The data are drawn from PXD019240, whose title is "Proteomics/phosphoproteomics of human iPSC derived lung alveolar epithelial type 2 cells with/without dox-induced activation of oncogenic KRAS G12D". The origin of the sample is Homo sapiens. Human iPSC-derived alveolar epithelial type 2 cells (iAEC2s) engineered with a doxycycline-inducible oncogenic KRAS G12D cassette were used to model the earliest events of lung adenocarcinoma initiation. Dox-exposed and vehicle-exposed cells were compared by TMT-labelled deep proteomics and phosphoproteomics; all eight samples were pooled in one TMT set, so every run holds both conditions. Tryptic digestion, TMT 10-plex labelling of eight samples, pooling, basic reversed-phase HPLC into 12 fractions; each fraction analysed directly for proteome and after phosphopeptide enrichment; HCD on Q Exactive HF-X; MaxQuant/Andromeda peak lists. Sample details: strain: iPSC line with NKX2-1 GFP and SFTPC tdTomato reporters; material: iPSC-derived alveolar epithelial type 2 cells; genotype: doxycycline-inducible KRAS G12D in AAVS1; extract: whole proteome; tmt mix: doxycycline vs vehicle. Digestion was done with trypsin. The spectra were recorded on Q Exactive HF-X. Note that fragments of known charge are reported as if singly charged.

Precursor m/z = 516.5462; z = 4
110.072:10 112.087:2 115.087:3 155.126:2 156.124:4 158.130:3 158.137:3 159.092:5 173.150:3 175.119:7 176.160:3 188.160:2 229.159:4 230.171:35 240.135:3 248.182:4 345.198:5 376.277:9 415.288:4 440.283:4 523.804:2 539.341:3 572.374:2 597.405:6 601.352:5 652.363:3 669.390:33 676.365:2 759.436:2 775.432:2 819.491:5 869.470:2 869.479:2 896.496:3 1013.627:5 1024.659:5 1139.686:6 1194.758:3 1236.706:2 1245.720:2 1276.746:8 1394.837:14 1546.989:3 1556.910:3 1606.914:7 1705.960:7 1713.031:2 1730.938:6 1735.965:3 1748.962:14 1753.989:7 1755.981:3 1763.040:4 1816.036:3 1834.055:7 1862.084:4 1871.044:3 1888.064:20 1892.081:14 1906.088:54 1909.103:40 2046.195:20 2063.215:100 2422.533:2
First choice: DQK[TMT6plex]WHDK[TMT6plex]QYK[TMT6plex], fairly high
Elemental formula: C86[13C]12H150N21[15N]3O24
Mass error: -0.6 ppm
Share of listed intensity explained: 15%
Bonds covered: 6 of 9
Precursor neutral mass: 2062.156 Da
Fragment annotation: 230.171 -> tag ion, 110.072 -> imm H, 376.277 -> y(1), 1276.746 -> y(6), 1139.686 -> y(5), 1024.659 -> y(4), 159.092 -> imm W, 601.352 -> b(3), 539.341 -> y(2)